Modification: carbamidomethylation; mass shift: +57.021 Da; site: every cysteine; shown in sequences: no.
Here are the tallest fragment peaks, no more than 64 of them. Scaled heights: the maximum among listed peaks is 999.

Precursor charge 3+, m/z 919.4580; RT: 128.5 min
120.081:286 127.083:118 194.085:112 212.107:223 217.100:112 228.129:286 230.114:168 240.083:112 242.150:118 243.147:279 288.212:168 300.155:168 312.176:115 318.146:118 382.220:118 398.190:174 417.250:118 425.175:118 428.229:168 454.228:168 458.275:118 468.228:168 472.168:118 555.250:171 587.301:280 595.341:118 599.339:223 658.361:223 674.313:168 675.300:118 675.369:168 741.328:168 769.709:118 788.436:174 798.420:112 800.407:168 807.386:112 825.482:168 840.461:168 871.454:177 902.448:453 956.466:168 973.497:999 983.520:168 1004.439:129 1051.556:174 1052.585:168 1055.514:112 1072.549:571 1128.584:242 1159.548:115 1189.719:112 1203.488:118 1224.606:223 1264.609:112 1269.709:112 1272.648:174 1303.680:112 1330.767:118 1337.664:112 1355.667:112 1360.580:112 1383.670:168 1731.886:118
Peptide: [Gln->pyro-Glu]-QLTQTTEEIKSLEEAVANLEEELR
Assignment confidence: 0.90
PTMs: cyclisation to pyroglutamate on the N-terminus | Calculated mass: 2755.3763 Da | Error: -8.8 ppm | Matched intensity: 30% | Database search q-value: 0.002 | Protein: Restin homolog (LOC109057296, A0A9Q9V1G5) | Position in protein: 148-171 | Protein's organism: Cyprinus carpio | Observed mass: 2755.352 Da | Order not fixed by the main ion series: Q1-Q4, T5-E13, N18-E21, E22-R24
Identified fragments: 242.150 -> internal AVA | 300.155 -> internal EAV | 417.250 -> y3 | 454.228 -> b4 | 807.386 -> b14^2+ | 902.448 -> y7 | 956.466 -> y8-17 | 973.497 -> y8 | 1072.549 -> y9 | 1224.606 -> b11-18 | 1272.648 -> y11 | 1383.670 -> y12-18

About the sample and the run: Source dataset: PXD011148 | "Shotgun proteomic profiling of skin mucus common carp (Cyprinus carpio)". The sample was taken from Cyprinus carpio. Sample details: material: skin mucus; treatment: Ichthyophthirius multifiliis exposure by cohabitation; time: 9 days post-exposure; group: exposed 9 days. Proteolytic enzyme: trypsin. The instrument was TripleTOF 5600.